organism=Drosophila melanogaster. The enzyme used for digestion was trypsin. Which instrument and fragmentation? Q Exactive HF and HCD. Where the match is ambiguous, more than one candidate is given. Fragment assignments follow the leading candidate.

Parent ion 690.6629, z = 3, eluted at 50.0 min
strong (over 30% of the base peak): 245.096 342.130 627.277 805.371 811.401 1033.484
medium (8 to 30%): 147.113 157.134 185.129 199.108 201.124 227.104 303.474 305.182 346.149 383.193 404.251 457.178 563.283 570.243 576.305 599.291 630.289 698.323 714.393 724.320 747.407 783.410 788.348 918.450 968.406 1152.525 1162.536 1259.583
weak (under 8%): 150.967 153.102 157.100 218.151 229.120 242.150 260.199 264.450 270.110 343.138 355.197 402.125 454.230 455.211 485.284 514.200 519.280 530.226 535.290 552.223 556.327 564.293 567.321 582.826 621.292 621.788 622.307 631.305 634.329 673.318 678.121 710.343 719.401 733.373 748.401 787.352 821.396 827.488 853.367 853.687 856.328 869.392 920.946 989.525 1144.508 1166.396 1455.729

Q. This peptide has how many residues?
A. A total of 20 residues.

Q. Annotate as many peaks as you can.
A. 147.113 = y1, 218.151 = y2, 305.182 = y3, 404.251 = y4, 519.280 = y5, 576.305 = y6, 805.371 = y8, 918.450 = y9, 1033.484 = y10, 1162.536 = y11, 1259.583 = y12, 630.289 = y12²⁺, 821.396 = y16²⁺, 185.129 = b2, 698.323 = b7, 811.401 = b8, 1152.525 = b11, 201.124 = y2-NH3, 673.318 = y7-NH3, 787.352 = y8-H2O, 788.348 = y8-NH3, 1144.508 = y11-H2O, 621.292 = y12-H2O²⁺, 621.788 = y12-NH3²⁺, 747.407 = b8-CH4SO, 157.134 = a2, 783.410 = a8, 199.108 = int. PE-CO, 227.104 = int. PE, 229.120 = int. DI, 245.096 = int. PM[Oxidation], 270.110 = int. PDG, 342.130 = int. PED, 383.193 = int. PDGL, 402.125 = int. DNGD, 457.178 = int. PM[Oxidation]PD, 514.200 = int. PM[Oxidation]PDG, 570.243 = int. PEDID

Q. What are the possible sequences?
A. ALPM[Oxidation]PDGLPEDIDNGDVSAK - 0.99

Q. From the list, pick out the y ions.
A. y1, y2, y3, y4, y5, y6, y8, y9, y10, y11, y12 and y16.

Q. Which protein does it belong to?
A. Eukaryotic translation elongation factor 2 (eEF2, P13060), residues 592 to 611.

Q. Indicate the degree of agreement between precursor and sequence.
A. We calculate m/z 690.6614, so the error is +2.2 ppm.

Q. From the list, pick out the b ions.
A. b2, b7, b8 and b11.